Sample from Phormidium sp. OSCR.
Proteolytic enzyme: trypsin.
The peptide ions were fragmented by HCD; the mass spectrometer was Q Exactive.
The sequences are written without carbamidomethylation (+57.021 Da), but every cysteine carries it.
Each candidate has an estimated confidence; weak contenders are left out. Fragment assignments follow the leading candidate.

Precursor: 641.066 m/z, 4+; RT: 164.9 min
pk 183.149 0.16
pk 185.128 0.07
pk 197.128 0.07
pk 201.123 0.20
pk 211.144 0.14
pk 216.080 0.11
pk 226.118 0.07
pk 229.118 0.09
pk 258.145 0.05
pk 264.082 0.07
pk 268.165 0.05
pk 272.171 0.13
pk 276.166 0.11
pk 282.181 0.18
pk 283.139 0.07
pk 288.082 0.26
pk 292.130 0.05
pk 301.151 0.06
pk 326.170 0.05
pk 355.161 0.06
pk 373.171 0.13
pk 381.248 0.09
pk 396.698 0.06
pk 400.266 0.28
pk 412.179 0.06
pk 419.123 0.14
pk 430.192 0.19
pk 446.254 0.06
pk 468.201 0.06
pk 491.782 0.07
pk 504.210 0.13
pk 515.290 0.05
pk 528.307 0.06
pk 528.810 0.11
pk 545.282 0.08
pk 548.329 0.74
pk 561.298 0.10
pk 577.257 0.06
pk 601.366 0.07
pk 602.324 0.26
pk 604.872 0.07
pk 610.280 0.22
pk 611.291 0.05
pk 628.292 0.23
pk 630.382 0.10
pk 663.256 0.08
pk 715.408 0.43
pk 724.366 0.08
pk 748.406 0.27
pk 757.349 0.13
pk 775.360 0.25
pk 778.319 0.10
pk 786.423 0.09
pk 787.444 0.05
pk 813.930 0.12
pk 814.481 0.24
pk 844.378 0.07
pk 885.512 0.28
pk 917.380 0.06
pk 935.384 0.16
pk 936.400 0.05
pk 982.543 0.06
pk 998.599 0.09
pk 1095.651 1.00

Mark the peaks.
y2 = 272.17 | y3 = 400.27 | y4 = 515.29 | y5 = 602.32 | y6 = 715.41 | y7 = 814.48 | y8 = 885.51 | y9 = 998.60 | y10 = 1095.65 | y10++ = 548.33 | y11++ = 604.87 | y14++ = 748.41 | y15++ = 813.93 | b3 = 301.15 | b4 = 430.19 | b6 = 628.29 | b7 = 775.36 | b8 = 935.38 | b8++ = 468.20 | b3-H2O = 283.14 | b4-H2O = 412.18 | b6-H2O = 610.28 | b7-H2O = 757.35 | b8-H2O = 917.38 | internal-IP-CO = 183.15 | internal-LA = 185.13 | internal-LS = 201.12 | internal-IP = 211.14 | internal-DI = 229.12 | internal-KE = 258.15 | internal-PLA = 282.18 | internal-GDD = 288.08 | internal-DIP = 326.17 | internal-PLAV = 381.25 | internal-MGDD = 419.12

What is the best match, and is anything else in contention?
DGKEPTFCMGDDIPLAVLSDKPR
Reliability: 0.99
Competing matches: none found